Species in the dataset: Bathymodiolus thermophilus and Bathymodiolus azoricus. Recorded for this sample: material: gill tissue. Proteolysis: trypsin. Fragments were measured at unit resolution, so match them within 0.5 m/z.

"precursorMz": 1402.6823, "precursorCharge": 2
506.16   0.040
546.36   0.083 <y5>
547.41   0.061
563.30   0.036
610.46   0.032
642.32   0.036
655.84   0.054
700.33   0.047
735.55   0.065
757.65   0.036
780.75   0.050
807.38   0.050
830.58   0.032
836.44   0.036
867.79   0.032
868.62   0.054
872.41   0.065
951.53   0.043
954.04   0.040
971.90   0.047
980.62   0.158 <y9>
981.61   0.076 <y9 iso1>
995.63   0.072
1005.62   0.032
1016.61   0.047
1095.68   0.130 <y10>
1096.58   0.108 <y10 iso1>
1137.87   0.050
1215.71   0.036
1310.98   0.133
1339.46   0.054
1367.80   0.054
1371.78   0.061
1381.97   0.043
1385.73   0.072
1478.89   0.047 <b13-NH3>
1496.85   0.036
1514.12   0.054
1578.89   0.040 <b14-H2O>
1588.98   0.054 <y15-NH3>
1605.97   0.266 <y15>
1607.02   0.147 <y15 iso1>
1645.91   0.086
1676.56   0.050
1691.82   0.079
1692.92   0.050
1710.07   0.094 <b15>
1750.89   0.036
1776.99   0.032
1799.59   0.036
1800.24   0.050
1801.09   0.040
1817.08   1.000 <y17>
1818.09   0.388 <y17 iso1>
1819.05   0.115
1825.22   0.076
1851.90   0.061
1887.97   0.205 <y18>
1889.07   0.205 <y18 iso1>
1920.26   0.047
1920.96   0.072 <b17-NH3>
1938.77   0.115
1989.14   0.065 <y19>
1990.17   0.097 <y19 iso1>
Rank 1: YVNEFYTAPNPQATIDLSAYNVTGR
Confidence: very likely
PTMs: none
Molecular formula: C126H186N32O41
Error: +1.7 ppm
Bonds covered: 7 of 24
Observed mass: 2803.350 Da